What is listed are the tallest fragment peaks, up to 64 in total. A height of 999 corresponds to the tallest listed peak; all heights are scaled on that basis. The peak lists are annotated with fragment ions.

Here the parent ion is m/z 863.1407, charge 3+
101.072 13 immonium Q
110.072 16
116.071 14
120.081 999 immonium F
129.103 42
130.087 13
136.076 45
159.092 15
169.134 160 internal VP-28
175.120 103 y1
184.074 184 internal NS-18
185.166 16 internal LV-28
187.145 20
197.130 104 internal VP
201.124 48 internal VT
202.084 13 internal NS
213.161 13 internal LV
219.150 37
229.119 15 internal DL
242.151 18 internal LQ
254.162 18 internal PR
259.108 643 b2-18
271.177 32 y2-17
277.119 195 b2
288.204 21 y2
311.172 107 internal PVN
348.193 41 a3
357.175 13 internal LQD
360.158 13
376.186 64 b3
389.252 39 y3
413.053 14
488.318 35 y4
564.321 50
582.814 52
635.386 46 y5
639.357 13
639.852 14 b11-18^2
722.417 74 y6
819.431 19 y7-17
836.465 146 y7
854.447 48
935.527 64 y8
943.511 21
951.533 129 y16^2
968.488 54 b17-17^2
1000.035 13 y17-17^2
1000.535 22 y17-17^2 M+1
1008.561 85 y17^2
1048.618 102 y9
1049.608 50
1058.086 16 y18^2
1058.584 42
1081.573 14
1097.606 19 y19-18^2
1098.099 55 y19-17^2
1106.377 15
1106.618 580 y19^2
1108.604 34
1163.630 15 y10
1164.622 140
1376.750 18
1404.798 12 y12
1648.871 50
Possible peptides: {"(ac)-SFVPVNPRPFLQDLVNSFVTIR": 0.99}
Mods: acetylation on the N-terminus | Calculated mass: 2586.3958 Da | Error: +1.7 ppm | Explained intensity: 85% | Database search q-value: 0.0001 | Protein match: Probable small nuclear ribonucleoprotein F (B2O8.190, Q9P5Z8) | Protein positions: 2-23 | Taxon: Neurospora crassa

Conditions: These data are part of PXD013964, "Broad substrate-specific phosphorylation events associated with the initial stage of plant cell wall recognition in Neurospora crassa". organism=Neurospora crassa. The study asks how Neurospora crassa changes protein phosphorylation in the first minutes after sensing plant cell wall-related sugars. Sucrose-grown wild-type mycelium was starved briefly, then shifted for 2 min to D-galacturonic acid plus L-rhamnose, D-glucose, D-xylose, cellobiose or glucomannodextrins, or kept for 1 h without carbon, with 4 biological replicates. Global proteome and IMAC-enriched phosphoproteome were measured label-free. Sample conditions: strain: FGSC 2489; genotype: wild type; medium: Vogel's salts, pre-grown on 2% sucrose; treatment: D-xylose; dose: 2 mM; time: 2 minute. Digest: trypsin. The instrument in this experiment was Q Exactive.